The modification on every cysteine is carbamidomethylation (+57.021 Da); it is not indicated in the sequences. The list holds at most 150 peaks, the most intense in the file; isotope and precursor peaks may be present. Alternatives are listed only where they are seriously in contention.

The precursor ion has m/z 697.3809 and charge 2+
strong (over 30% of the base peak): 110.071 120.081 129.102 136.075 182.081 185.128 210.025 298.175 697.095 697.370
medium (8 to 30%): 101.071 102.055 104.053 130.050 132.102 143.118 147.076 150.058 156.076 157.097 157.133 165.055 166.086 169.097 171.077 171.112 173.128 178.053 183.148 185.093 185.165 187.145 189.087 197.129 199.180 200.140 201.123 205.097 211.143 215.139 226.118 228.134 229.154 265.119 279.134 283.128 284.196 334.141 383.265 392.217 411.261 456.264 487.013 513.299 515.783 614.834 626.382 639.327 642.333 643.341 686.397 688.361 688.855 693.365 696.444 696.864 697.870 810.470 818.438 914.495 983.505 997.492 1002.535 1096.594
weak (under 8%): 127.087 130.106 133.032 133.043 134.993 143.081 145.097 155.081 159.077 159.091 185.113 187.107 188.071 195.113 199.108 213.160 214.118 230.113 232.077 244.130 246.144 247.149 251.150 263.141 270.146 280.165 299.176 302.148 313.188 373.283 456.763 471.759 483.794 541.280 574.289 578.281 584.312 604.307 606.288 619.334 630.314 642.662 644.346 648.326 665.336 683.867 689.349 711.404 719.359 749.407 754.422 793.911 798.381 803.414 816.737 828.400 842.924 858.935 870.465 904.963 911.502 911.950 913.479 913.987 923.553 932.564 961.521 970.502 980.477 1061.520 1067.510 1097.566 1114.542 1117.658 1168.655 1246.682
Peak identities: imm. Y 136.075, a2 157.097, y1 182.081, b2 185.093, y2-H2O 265.119, b3-H2O 280.165, y2 283.128, b3 298.175, b3 isotope 299.176, a4 383.265, b4 411.261, b7 711.404, y7 798.381, b8 810.470, b9 923.553, y9 983.505, y10 1096.594
Best hit: SPIIGKDVLTSTY [firm, 99%]
Monoisotopic mass: 1392.7500 Da | Intensity explained: 16% | Cleavages seen: 9 of 12 | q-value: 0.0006 | Organism: Homo sapiens | Precursor neutral mass: 1392.747 Da

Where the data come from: Source species: Homo sapiens. The sample was digested using chymotrypsin. The instrument in this experiment was Q Exactive Plus; ions were fragmented by HCD.